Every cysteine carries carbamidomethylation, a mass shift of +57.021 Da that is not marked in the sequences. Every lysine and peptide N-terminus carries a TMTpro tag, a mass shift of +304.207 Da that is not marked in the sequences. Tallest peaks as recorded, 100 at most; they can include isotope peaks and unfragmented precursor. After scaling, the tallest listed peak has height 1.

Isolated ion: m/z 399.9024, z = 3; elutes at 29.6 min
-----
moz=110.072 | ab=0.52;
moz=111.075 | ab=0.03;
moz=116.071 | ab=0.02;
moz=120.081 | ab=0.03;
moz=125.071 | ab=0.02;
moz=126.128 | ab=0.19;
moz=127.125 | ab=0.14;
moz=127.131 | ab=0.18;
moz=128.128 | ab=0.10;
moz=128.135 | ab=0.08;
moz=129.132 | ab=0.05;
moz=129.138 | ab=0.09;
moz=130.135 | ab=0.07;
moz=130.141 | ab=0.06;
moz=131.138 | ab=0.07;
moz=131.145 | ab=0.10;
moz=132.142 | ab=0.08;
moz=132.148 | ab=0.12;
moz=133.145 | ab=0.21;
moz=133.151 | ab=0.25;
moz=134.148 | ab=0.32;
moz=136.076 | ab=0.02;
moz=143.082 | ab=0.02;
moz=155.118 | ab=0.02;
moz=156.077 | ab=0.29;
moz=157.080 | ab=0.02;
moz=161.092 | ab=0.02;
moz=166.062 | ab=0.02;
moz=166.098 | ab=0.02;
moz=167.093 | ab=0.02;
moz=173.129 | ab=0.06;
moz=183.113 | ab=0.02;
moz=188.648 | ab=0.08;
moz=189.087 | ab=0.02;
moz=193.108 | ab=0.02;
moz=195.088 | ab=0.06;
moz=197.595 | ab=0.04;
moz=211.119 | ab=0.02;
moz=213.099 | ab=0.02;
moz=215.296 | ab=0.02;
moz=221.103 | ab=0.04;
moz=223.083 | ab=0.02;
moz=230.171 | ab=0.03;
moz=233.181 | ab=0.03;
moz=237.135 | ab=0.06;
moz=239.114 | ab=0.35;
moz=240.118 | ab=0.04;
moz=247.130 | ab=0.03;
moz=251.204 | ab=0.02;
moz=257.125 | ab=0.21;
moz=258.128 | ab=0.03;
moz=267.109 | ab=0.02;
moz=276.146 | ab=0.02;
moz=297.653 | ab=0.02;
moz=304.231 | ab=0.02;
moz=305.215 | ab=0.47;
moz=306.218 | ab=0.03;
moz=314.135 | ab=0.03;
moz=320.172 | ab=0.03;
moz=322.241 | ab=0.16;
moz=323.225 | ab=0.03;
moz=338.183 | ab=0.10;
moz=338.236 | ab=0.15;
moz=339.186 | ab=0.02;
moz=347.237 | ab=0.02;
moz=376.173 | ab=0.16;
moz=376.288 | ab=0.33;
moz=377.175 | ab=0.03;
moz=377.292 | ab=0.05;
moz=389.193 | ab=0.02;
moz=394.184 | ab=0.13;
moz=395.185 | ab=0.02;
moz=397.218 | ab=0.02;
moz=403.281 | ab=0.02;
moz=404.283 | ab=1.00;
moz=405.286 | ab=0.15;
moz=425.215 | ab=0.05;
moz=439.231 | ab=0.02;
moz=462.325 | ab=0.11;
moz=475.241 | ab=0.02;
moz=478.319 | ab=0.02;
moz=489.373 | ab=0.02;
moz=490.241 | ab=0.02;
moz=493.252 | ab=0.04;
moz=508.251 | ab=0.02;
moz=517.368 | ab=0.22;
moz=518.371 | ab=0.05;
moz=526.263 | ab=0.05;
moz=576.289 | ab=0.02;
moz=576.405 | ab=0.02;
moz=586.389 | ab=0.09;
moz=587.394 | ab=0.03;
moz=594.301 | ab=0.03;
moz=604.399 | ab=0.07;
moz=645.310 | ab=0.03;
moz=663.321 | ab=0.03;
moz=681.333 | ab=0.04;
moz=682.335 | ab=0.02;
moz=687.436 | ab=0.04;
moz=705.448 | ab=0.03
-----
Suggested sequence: VLSTVHTH - 99%
Mods: only the fixed ones | Molecular formula: C47[13C]7H89N13[15N]2O15 | Share of listed intensity explained: 84% | Bonds covered: 7 of 7 | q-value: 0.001
Fragment annotation:
110.07,Imm-H
111.08,Imm-H 13C
126.13,reporter ion
127.13,reporter ion
127.13,reporter ion
128.13,reporter ion
128.14,reporter ion
129.13,reporter ion
129.14,reporter ion
130.14,reporter ion
130.14,reporter ion
131.14,reporter ion
131.15,reporter ion
132.14,reporter ion
132.15,reporter ion
133.15,reporter ion
133.15,reporter ion
134.15,reporter ion
156.08,y1
157.08,y1 13C
161.09,int(ST-28)
189.09,int(ST)
197.60,y3^2
237.14,int(VH)
239.11,y2-18
240.12,y2-18 13C
247.13,y4^2
257.13,y2
258.13,y2 13C
297.65,y5^2
305.22,intact tag
306.22,intact tag 13C
320.17,int(TVH-18)
338.18,int(TVH)
339.19,int(TVH) 13C
376.17,y3-18
376.29,a1
377.18,y3-18 13C
377.29,a1 13C
394.18,y3
395.19,y3 13C
404.28,b1
405.29,b1 13C
425.22,int(STVH)
439.23,int(TVHT)
475.24,y4-18
489.37,a2
493.25,y4
517.37,b2
518.37,b2 13C
576.29,y5-18
576.41,a3
586.39,b3-18
587.39,b3-18 13C
594.30,y5
604.40,b3
663.32,y6-18
681.33,y6
682.34,y6 13C
687.44,b4-18
705.45,b4

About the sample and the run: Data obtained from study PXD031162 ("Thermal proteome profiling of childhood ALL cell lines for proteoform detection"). Sample species: Homo sapiens. Thermal proteome profiling of 20 childhood B cell precursor acute lymphoblastic leukemia cell lines was used to detect functional proteoform groups from peptide melting curves and to link proteoform thermal stability to drug sensitivity. Each TMTpro 16-plex set combines eight heating temperatures (41–63 °C) of two cell lines and was deeply fractionated by HiRIEF before LC-MS/MS. Experimental condition: material: cells; health: childhood B cell precursor acute lymphoblastic leukemia; extract: soluble protein after heat treatment; fraction: 55. Proteolytic enzyme: trypsin. For these measurements the instrument was Q Exactive HF and fragmentation was done by HCD.